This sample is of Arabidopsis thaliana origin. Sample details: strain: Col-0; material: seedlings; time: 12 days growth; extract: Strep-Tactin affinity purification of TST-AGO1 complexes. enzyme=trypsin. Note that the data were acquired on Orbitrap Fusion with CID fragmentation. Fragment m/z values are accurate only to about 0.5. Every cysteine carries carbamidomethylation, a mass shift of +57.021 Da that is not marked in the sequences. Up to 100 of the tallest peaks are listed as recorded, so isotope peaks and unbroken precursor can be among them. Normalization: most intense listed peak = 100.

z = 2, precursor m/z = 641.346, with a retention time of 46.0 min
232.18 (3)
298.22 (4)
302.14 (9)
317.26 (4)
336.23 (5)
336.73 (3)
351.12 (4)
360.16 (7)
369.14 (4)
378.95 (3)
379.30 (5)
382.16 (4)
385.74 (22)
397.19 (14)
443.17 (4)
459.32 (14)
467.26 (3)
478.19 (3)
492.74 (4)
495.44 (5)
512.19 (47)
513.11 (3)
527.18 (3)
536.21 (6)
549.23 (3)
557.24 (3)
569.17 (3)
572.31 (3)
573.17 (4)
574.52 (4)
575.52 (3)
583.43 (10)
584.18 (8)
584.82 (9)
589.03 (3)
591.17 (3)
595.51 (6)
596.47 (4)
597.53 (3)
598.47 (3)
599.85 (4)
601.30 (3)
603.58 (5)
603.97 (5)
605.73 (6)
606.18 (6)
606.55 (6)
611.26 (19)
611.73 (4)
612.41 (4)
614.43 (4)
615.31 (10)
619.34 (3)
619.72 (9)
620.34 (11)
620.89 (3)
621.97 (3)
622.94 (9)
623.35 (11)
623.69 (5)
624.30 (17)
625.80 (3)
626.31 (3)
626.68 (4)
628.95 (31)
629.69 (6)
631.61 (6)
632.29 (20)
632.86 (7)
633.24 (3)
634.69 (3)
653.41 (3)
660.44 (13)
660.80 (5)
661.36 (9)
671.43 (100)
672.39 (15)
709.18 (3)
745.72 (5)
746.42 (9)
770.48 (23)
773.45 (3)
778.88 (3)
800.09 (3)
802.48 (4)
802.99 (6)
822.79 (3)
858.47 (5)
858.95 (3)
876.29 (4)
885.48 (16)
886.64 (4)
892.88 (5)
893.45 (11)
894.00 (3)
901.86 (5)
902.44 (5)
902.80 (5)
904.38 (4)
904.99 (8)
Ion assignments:
232.18: y2 +GR
360.16: y3 +K
459.32: y4 +V
671.43: y6 +PD
770.48: y7 +V
385.74: y7++
885.48: y8 +D
298.22: b3 +(pyro)-QVS
397.19: b4 +V
512.19: b5 +D
611.26: b6 +V
653.41: y6-H2O
632.29: precursor-H2O++
513.11: b5 isotope
672.39: y6 isotope
886.64: y8 isotope
Shortlist:
1) (pyro)-QVSVDVPDVKGR [0.99]
Modified residues: cyclisation to pyroglutamate on the N-terminus | Chemical formula: C55H92N16O19 | Residues the ladder does not order: Q1-S3, P7-D8, G11-R12